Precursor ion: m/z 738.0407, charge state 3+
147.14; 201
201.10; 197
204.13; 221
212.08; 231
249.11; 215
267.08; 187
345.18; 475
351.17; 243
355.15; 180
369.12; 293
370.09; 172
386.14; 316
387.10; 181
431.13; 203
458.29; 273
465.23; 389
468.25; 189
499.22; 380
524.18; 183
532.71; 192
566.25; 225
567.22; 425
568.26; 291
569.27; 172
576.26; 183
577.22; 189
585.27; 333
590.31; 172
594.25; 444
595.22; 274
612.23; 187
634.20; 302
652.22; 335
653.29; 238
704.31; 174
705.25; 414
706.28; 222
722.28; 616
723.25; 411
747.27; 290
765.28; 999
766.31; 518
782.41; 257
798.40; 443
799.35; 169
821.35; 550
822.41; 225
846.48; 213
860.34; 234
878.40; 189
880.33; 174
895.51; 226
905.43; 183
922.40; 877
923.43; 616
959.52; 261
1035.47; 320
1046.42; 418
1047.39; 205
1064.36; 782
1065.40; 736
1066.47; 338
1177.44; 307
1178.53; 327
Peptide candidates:
#1 EHPC[+57.0215]QILADLLTVQENFGK | 99%
Modified residues: carbamidomethylation on C4
Elemental formula: C97H154N26O31S
Precursor error: +0.4 ppm
Intensity explained: 50%
Cleavages seen: 15 of 18
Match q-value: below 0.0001
Source protein: Ornithine carbamoyltransferase (Tery_1323, Q116D0)
Residues: 128-146
Observed mass: 2211.100 Da
Residues the ladder does not order: E1-H2, P3-C4, A8-D9
Marked peaks: y1 at 147.14 | y2 at 204.13 | b2-18 at 249.11 | b2 at 267.08 | y3 at 351.17 | y4 at 465.23 | b4 at 524.18 | b9^2+ at 532.71 | y5-18 at 576.26 | y5-17 at 577.22 | y5 at 594.25 | b5-18 at 634.20 | b5 at 652.22 | y6-18 at 704.31 | y6 at 722.28 | b6-18 at 747.27 | b6 at 765.28 | b6 13C at 766.31 | y7 at 821.35 | y7 13C at 822.41 | b7-18 at 860.34 | b7 at 878.40 | y8-17 at 905.43 | y8 at 922.40 | y8 13C at 923.43 | y9 at 1035.47 | b9 at 1064.36 | b10 at 1177.44

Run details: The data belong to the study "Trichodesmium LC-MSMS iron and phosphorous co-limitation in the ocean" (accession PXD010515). The sample material stems from Trichodesmium erythraeum IMS101. Conditions of this sample: strain: IMS101. Enzymatic digestion was performed using trypsin. MS instrument: Orbitrap Fusion. Fragment m/z values are accurate only to about 0.5.